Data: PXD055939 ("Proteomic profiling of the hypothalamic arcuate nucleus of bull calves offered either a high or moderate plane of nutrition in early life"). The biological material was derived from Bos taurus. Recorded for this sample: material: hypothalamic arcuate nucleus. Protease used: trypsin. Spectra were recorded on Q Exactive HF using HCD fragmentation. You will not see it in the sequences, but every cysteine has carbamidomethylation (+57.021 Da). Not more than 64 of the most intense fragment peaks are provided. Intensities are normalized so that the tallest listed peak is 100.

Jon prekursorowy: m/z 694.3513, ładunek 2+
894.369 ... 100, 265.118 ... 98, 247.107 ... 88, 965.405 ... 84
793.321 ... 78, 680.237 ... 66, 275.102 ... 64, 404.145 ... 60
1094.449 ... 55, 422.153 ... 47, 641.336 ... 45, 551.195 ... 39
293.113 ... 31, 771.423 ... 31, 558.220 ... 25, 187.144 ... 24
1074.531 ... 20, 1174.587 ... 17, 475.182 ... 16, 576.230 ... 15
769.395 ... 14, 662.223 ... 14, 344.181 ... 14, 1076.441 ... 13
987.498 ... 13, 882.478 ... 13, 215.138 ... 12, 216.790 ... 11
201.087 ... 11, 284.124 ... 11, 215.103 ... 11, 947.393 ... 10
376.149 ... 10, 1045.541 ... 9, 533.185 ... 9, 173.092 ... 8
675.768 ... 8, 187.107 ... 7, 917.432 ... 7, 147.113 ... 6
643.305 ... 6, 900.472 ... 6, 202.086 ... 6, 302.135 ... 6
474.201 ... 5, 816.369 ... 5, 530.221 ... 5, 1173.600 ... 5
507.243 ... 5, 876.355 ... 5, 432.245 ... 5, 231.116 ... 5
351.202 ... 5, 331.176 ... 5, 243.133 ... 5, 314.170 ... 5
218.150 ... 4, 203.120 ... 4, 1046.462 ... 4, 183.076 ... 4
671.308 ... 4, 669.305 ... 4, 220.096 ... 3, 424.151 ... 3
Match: VDVSSEPLEGVEK (90%)
Chemical formula: C59H98N14O24
Theoretical neutral mass: 1386.6878 Da
Precursor error: +0.1 ppm
Share of listed intensity explained: 8%
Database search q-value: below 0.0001
Taxon: Bos taurus
Measured neutral mass: 1386.688 Da
Order not fixed by the main ion series: V1-D2, P7-E9, G10-E12
Labelled peaks: {"147.113": "y1", "187.107": "a2", "215.103": "b2", "314.170": "b3", "432.245": "y4", "771.423": "y7", "900.472": "y8", "987.498": "y9", "1074.531": "y10", "1173.600": "y11"}
Probable second peptide in the scan: TIEYLQPNPASR [z=2] - b2 215.138, b3 344.181, b4 507.243, y6 641.336, y7 769.395, y8 882.478, y9 1045.541, y10 1174.587